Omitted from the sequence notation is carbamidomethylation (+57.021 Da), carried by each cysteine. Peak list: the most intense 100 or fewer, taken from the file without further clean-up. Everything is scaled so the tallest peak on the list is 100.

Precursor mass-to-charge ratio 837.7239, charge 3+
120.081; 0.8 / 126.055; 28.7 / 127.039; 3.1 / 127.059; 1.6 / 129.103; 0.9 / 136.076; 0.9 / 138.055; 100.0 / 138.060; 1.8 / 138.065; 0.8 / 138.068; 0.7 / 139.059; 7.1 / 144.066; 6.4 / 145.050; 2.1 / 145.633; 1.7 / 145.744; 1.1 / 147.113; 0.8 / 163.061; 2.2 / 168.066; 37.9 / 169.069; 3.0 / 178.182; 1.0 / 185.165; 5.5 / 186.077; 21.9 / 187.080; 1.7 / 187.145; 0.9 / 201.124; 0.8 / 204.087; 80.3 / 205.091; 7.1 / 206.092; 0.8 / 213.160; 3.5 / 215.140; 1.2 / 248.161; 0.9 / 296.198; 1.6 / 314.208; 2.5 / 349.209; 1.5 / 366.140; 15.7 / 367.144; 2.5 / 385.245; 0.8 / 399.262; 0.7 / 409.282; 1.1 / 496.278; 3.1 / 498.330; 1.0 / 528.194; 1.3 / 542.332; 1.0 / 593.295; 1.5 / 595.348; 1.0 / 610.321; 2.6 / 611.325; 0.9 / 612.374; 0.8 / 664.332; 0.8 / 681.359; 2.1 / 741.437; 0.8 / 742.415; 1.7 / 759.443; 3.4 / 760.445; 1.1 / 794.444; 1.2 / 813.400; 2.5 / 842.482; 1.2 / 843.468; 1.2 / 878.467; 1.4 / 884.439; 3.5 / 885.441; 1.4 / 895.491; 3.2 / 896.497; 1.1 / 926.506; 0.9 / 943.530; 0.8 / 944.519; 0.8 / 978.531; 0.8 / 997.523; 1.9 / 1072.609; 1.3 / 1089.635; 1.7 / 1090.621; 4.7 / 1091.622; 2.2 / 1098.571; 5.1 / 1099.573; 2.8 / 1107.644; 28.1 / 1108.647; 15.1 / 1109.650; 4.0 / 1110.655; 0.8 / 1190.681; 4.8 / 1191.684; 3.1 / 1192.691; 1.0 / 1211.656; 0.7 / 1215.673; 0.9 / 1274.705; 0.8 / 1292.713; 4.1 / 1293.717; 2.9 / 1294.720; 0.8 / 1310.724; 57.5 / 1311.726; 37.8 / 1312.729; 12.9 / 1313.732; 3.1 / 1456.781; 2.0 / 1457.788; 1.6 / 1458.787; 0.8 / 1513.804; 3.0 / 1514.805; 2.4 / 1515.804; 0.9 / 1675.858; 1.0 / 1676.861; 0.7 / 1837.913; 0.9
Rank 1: VLTLAN(+1403.51)FTTK
Reliability: strong, 90%
Competing matches: n/a
Modifications: an N-glycan of composition HexNAc3Hex4Fuc1 on N6
Elemental formula: C105H175N15O54
Calculated monoisotopic mass: 2510.1409 Da
Explained intensity: 82%
Backbone bonds with an ion: 6 of 9
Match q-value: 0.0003
Observed mass: 2510.150 Da
Annotation:
138.055 oxonium HexNAc fragment
204.087 oxonium HexNAc
1310.724 Y1
168.066 oxonium HexNAc-2H2O
1311.726 Y1 13C
1107.644 Y0
186.077 oxonium HexNAc-H2O
366.140 oxonium HexHexNAc
1108.647 Y0 13C
1312.729 Y1 13C2
205.091 oxonium HexNAc 13C
144.066 oxonium HexNAc fragment
185.165 a2
1109.650 Y0 13C2
213.160 b2
759.443 b7
895.491 y8
496.278 y4
1313.732 Y1 13C3
169.069 oxonium HexNAc-2H2O 13C
1513.804 Y2
610.321 y5
367.144 oxonium HexHexNAc 13C
314.208 b3
1514.805 Y2 13C
681.359 y6
1456.781 Y1+Fuc
742.415 b7-NH3
187.080 oxonium HexNAc-H2O 13C
296.198 b3-H2O
1457.788 Y1+Fuc 13C
593.295 y5-NH3
349.209 y3
878.467 y8-NH3
528.194 oxonium Hex2HexNAc
794.444 y7
215.140 int LT
842.482 b8-H2O
843.468 b8-NH3
896.497 y8 13C
409.282 b4-H2O
760.445 b7 13C
498.330 b5
595.348 b6-NH3
1515.804 Y2 13C2
129.103 y1-H2O
611.325 y5 13C
187.145 int LT-CO
1458.787 Y1+Fuc 13C2
1110.655 Y0 13C3
206.092 oxonium HexNAc 13C2
399.262 int LTLA

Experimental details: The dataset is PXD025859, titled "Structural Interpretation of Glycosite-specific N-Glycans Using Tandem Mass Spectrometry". Experimental condition: organism: Mus musculus; material: brain; treatment: hexosaminidase. Enzyme used for proteolysis: trypsin. Instrument: Orbitrap Fusion Lumos; fragmentation: HCD.